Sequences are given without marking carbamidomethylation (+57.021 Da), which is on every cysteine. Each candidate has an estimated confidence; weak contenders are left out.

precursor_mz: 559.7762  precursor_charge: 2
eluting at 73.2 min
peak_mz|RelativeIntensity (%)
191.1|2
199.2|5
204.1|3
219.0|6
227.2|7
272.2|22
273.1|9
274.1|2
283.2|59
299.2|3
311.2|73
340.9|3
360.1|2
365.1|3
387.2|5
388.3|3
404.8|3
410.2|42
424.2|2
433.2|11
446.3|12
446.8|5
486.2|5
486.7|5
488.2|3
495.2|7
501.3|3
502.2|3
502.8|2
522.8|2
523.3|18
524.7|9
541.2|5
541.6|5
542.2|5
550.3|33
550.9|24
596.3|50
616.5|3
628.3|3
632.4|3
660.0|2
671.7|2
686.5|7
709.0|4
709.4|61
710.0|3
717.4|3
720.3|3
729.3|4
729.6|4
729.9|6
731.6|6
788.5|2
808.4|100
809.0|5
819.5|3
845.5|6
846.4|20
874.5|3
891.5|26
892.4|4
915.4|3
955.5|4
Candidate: YFVLYNDGK, confident
Modifications: none
Formula: C54H75N11O15
Precursor error: -5.9 ppm
Explained intensity: 60%
Bonds covered: 5 of 8
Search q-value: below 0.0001
Protein match: Uncharacterized protein (AB1Y20_016686, A0AB34IAK7)
Location: 1053-1061
Species: Prymnesium parvum
Precursor neutral mass: 1117.538 Da
Order not shown by the fragments: Y1-F2, N6-D7, G8-K9
Explained peaks: a2 (283.2) | b2 (311.2) | y7++ (404.8) | b3 (410.2) | y4 (433.2) | b4 (523.3) | parent-H2O++ (550.9) | y5 (596.3) | b5 (686.5) | y6 (709.4) | y7 (808.4) | b7 (915.4)

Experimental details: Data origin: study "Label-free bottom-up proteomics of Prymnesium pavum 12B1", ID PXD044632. Derived from Prymnesium parvum. Sample details: strain: 12B1; material: lyophilized cell pellet; extract: tryptic peptides (urea/SDS lysate). The peptides come from proteins digested with trypsin. Instrument: Orbitrap Fusion; fragmentation: CID. Fragment m/z values are accurate only to about 0.5.